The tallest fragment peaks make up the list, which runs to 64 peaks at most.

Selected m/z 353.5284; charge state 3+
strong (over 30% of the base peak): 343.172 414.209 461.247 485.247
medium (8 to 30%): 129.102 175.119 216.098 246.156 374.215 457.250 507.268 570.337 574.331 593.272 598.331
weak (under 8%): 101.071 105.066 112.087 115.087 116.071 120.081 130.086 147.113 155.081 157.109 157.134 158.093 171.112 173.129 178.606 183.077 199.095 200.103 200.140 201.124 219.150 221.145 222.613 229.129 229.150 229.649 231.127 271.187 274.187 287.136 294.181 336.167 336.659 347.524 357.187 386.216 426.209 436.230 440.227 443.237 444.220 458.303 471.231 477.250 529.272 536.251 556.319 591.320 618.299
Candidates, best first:
1. RADAALSQAR (99%)
Elemental formula: C42H75N17O15
Precursor neutral mass: 1057.563 Da
Order not shown by the fragments: R1-D3
Fragment ions: 175.119 y1 +R, 246.156 y2 +A, 374.215 y3 +Q, 461.247 y4 +S, 231.127 y4^2, 574.331 y5 +L, 343.172 b3 +RAD, 414.209 b4 +A, 485.247 b5 +A, 598.331 b6 +L, 157.109 y1-H2O, 158.093 y1-NH3, 229.129 y2-NH3, 357.187 y3-NH3, 443.237 y4-H2O, 444.220 y4-NH3, 222.613 y4-NH3^2, 556.319 y5-H2O, 199.095 b4-NH3^2, 386.216 a4, 457.250 a5, 570.337 a6, 347.524 precursor-H2O^3, 173.129 int LS-CO, 200.103 int QA, 201.124 int LS, 216.098 int SQ, 287.136 int SQA, 101.071 imm Q, 112.087 imm R-NH3

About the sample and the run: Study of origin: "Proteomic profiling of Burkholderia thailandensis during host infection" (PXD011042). The study's record names Homo sapiens and Burkholderia thailandensis. The sample: extract: total lysate (input); fraction: gel band 9. The peptides result from digestion with trypsin. MS used: Q Exactive.